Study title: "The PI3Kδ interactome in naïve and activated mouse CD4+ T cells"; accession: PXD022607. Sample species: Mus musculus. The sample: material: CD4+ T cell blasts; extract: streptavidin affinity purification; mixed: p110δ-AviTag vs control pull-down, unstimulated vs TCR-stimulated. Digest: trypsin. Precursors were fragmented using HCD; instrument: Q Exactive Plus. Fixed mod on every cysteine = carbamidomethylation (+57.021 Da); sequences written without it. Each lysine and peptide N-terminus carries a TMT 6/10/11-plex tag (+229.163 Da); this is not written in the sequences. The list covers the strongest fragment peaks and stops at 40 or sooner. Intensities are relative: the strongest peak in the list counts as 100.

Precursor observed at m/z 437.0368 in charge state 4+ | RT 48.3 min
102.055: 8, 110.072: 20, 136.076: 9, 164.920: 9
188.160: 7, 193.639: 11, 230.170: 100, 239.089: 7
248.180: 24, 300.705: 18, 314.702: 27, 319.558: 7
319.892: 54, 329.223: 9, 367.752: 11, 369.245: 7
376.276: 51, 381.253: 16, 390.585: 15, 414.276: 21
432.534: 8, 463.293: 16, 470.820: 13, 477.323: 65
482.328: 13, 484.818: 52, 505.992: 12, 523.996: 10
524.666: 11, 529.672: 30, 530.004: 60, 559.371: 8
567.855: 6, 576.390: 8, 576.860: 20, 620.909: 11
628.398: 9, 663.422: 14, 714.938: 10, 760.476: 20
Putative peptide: RLEKPSVTK (confidence 0.99)
Elemental formula: C70[13C]12H144N17[15N]3O20
Calculated mass: 1744.1179 Da
Precursor mass error: +0.1 ppm
Matched intensity: 53%
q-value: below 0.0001
Measured neutral mass: 1744.118 Da
Order not fixed by the main ion series: L2-E3
Peaks accounted for: {"whole tag": 230.17, "y(2)": 477.32, "b(4)-NH3++": 484.82, "y(1)": 376.28, "b(3)++": 314.70, "b(6)-NH3++": 576.86, "y(5)": 760.48, "b(6)+++": 390.59, "y(4)": 663.42, "b(2)-NH3": 482.33, "b(1)++": 193.64, "b(3)": 628.40, "b(4)+++": 329.22, "E immonium": 102.06, "p-H2O++++": 432.53, "y(6)++": 559.37, "y(3)": 576.39}